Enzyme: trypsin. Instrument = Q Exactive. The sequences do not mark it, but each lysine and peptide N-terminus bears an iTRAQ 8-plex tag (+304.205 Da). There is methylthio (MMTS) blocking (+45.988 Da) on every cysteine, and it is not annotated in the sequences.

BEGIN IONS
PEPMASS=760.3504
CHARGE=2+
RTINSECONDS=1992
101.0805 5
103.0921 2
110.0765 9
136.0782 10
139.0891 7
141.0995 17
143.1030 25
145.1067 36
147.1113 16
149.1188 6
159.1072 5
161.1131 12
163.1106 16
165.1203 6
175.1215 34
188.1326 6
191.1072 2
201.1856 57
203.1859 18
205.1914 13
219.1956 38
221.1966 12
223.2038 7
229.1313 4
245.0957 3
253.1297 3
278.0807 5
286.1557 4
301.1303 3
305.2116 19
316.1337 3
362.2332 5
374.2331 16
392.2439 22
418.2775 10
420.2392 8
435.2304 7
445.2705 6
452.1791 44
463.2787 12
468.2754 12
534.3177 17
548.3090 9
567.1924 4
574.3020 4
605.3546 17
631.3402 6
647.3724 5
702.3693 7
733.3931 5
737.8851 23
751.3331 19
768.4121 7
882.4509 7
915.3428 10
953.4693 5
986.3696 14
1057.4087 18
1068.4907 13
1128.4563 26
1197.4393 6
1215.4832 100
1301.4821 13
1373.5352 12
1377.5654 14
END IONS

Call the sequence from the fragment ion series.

Precursor: m/z 760.3504; charge: 2+; neutral mass: 1518.686 Da.

Starting from water plus a proton (19.018), the y series reads from the C-terminus:
y1 175.1215: +156.1037 = R
y3 452.1791: +277.0576 = a gap that could be C(+45.99) + Q
y4 567.1924: +115.0133 = D
y? 915.3428: +348.1504 = residues left unassigned
y? 986.3696: +71.0268 = A
y? 1057.4087: +71.0391 = A
y? 1128.4563: +71.0476 = A
From the end of the y ladder to the whole peptide (MH+): 391.24 = S with the terminal +304.21

b series | from N-terminus | start H+ (1.007):
b1 392.2439: +391.2366 = S with the terminal +304.21
b2 463.2787: +71.0348 = A
b3 534.3177: +71.0390 = A
b4 605.3546: +71.0369 = A
b5 768.4121: +163.0575 = Y
b6 882.4509: +114.0388 = N

b 882.4509 plus y 567.1924 differs from the neutral mass plus two protons by 71.06 = A

Partial sequence: SAAAYNAD[gap 277.0576]R.

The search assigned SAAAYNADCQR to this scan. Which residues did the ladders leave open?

C(+45.99)Q accounts for the 277.0576 gap (calc. 277.055).
Peptide mass: 1518.686 Da (calculated).

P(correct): 99%
Annotated peaks: 452.1791 is y3; 175.1215 is y1; 1128.4563 is y10; 392.2439 is b1; 751.3331 is p-18^2; 305.2116 is intact tag; 1057.4087 is y9; 534.3177 is b3; 605.3546 is b4; 986.3696 is y8; 463.2787 is b2; 136.0782 is Imm-Y; 915.3428 is y7; 882.4509 is b6; 768.4121 is b5; 445.2705 is b2-18; 286.1557 is y2-17; 567.1924 is y4